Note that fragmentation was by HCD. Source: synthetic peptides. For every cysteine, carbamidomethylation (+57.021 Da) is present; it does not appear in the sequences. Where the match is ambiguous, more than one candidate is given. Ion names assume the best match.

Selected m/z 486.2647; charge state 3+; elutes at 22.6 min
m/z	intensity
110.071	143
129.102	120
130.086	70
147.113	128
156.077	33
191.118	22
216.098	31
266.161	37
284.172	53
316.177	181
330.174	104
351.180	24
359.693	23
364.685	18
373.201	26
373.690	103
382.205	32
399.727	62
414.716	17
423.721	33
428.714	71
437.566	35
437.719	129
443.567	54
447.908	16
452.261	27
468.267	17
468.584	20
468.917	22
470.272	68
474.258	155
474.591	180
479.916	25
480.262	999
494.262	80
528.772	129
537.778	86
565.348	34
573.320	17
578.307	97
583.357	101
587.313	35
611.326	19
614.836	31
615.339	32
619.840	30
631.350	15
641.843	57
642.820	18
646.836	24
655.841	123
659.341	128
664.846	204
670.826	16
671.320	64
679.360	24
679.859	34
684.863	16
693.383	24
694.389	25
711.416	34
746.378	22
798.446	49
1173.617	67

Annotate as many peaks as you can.
| m/z | ion |
|---|---|
| 147.113 | y1 |
| 284.172 | y2 |
| 470.272 | y4 |
| 583.357 | y5 |
| 711.416 | y6 |
| 798.446 | y7 |
| 399.727 | y7 2+ |
| 619.840 | y10 2+ |
| 659.341 | b5 |
| 330.174 | b5 2+ |
| 746.378 | b6 |
| 373.690 | b6 2+ |
| 437.719 | b7 2+ |
| 494.262 | b8 2+ |
| 537.778 | b9 2+ |
| 1173.617 | b10 |
| 587.313 | b10 2+ |
| 655.841 | b11 2+ |
| 129.102 | y1-H2O |
| 130.086 | y1-NH3 |
| 266.161 | y2-H2O |
| 452.261 | y4-H2O |
| 565.348 | y5-H2O |
| 694.389 | y6-NH3 |
| 611.326 | y10-NH3 2+ |
| 684.863 | y11-NH3 2+ |
| 364.685 | b6-H2O 2+ |
| 428.714 | b7-H2O 2+ |
| 528.772 | b9-H2O 2+ |
| 578.307 | b10-H2O 2+ |
| 646.836 | b11-H2O 2+ |
| 191.118 | a2 |
| 631.350 | a5 |
| 480.262 | parent-H2O 3+ |
| 216.098 | int(SQ) |
| 110.071 | Imm-H |

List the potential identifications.
AFRFHSQLSVHK
Est. probability: 0.99

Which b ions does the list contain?
b5, b6, b7, b8, b9, b10 and b11.

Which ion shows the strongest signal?
You are looking at parent-H2O 3+ at m/z 480.262, which corresponds to the whole peptide after loss of water.

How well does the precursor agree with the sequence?
Compared with the calculated m/z (486.2651), the error amounts to -0.9 ppm.